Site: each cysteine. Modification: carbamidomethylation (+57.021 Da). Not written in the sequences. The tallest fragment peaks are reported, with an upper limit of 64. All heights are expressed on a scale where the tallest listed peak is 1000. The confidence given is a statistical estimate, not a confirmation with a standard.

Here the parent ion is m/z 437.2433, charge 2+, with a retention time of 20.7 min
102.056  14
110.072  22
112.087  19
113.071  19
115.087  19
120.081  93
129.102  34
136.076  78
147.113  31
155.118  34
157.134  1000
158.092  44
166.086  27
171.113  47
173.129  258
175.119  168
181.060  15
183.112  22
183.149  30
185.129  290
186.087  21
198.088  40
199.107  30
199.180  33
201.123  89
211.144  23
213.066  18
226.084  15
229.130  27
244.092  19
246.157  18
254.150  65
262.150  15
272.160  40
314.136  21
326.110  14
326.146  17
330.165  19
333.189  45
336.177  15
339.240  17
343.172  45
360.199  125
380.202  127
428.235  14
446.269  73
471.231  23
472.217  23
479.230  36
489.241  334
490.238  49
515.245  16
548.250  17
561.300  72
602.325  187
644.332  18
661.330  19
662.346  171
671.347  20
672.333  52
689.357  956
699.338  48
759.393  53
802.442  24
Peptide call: ALSIENAR
Confidence in the match: 99%
Competing matches: none found
Mods: none
Theoretical neutral mass: 872.4716 Da
Precursor error: +0.5 ppm
Backbone bonds with an ion: 7 of 7
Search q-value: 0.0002
Measured neutral mass: 872.472 Da
Labelled peaks:
102.056 E immonium
112.087 R-NH3 immonium
157.134 a2
158.092 y1-NH3
173.129 int(LS-CO)
175.119 y1
183.112 int(LS-H2O)
185.129 b2
186.087 int(NA)
201.123 int(LS)
226.084 int(EN-H2O)
229.130 y2-NH3
244.092 int(EN)
246.157 y2
254.150 b3-H2O
272.160 b3
330.165 int(SIE)
336.177 y6-H2O(2+)
343.172 y3-NH3
360.199 y3
428.235 parent-H2O(2+)
471.231 y4-H2O
472.217 y4-NH3
489.241 y4
602.325 y5
671.347 y6-H2O
672.333 y6-NH3
689.357 y6
802.442 y7

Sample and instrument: The sample was digested using trypsin. Spectra were acquired by HCD fragmentation; the instrument was Q Exactive HF.